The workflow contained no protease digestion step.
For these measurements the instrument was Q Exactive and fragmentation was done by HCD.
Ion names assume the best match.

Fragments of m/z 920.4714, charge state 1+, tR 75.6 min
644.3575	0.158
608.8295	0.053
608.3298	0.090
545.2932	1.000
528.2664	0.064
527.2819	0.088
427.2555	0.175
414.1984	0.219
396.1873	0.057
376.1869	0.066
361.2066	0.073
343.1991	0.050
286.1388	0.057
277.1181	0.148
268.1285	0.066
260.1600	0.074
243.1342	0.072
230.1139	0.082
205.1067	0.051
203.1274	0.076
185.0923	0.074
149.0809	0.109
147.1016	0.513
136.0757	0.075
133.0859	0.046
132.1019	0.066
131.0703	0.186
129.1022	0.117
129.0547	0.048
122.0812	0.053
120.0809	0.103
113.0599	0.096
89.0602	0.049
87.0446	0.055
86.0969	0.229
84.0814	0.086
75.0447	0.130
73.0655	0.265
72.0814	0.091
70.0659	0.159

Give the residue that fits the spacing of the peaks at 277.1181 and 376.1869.
Spacing 99.0688 -> valine (V), residue mass 99.0684.

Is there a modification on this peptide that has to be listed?
No, there is none to report.

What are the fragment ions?
imm(P) 70.07, imm(V) 72.08, imm(L/I) 86.10, imm(F) 120.08, y1 132.10, int. PS 185.09, int. TQ 230.11, y2 260.16, int. PST-H2O 268.13, b2 277.12, int. PST 286.14, y3-H2O 343.20, y3 361.21, b3 376.19, int. PSTQ 414.20, y5-H2O 527.28, y5-NH3 528.27, y5 545.29, y6 644.36

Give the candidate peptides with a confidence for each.
FEVPSTQL
Match probability: 0.99

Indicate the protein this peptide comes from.
Small ribosomal subunit protein mS27 (MRPS27, Q92552), residues 173 to 180.

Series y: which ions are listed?
y1, y2, y3, y5 and y6.